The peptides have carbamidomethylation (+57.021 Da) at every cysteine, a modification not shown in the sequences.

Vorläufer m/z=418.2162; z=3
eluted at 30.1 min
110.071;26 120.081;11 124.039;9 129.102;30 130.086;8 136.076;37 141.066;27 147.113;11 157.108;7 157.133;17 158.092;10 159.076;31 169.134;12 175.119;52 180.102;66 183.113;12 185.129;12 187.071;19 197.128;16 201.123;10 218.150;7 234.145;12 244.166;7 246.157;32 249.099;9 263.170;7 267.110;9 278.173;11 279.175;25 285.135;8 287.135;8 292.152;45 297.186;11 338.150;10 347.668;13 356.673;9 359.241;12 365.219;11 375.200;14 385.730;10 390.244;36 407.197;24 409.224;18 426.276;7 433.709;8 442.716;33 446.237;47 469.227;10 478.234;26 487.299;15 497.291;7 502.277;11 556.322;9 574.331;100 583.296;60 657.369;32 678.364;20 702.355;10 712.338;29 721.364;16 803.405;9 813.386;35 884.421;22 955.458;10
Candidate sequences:
1. KYGTTAEHFAK [90%]
Calculated monoisotopic mass: 1251.6248 Da; Bond coverage: 6 of 10; From protein: propanoyl-CoA C-acyltransferase (ltp1, O33332); Position in protein: 167-177; Protein's organism: Mycobacterium tuberculosis; Neutral mass: 1251.627 Da; Order not fixed by the main ion series: K1-T4, A6-E7
Peak annotations: 110.071 (Imm-H), 120.081 (Imm-F), 129.102 (y(1)-H2O+), 130.086 (y(1)-NH3+), 136.076 (Imm-Y), 147.113 (y(1)+), 183.113 (y(3)++), 201.123 (y(2)-NH3+), 218.150 (y(2)+), 365.219 (y(3)+), 502.277 (y(4)+), 702.355 (y(6)+), 803.405 (y(7)+)
Probable co-eluting peptide: GELAATEHAEAR (3+), giving 175.119 (y(1)+), 187.071 (b(2)+), 246.157 (y(2)+), 375.200 (y(3)+), 446.237 (y(4)+), 583.296 (y(5)+), 712.338 (y(6)+), 813.386 (y(7)+), 884.421 (y(8)+), 955.458 (y(9)+)

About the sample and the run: The sample was sourced from Mycobacterium tuberculosis H37Rv. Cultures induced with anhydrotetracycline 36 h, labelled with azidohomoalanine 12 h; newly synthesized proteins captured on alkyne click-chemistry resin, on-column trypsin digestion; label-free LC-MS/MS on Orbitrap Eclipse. Protease: trypsin. MS/MS acquired on Orbitrap Eclipse.